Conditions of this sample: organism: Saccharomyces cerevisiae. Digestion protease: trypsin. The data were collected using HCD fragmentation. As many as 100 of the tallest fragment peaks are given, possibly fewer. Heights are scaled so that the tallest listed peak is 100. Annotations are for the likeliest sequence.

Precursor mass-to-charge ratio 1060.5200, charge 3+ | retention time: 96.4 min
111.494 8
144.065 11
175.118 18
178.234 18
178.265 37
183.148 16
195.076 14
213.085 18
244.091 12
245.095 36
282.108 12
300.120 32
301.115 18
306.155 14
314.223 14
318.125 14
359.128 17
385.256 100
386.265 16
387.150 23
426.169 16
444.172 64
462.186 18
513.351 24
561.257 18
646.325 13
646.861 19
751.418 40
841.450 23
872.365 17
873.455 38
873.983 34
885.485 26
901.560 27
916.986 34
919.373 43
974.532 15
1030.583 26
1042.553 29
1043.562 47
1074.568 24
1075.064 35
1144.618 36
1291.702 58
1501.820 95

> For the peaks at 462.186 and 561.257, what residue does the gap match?
The residue matching the gap of 99.071 is valine (V), residue mass 99.068.

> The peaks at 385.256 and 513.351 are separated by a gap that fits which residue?
With a residue mass of 128.095, lysine (K) matches the gap of 128.095.

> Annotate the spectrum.
175.12 y1+ +R, 385.26 y3+ +PI, 513.35 y4+ +K, 901.56 y8+, 1030.58 y9+ +E, 1144.62 y10+ +N, 1291.70 y11+ +F, 1501.82 y13+ +PI, 751.42 y13++, 873.46 y15++ +PM[+15.9949], 916.99 y16++ +S, 1074.57 y19++ +SLD, 144.07 b1+ +[+42.0106]-T, 318.13 b3+ +SS, 462.19 b5+ +SG, 561.26 b6+ +V, 919.37 b9+ +DNE, 1042.55 y19-CH4SO++, 213.09 b2-H2O+, 300.12 b3-H2O+, 387.15 b4-H2O+, 444.17 b5-H2O+, 244.09 int(NE), 245.10 int(PM[+15.9949]), 1075.06 y19++ isotope

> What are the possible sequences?
[+42.0106]-TSSSGVDNEISLDSPM[+15.9949]PIFNESSTLKPIR (firm)

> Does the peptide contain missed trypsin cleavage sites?
No missed sites.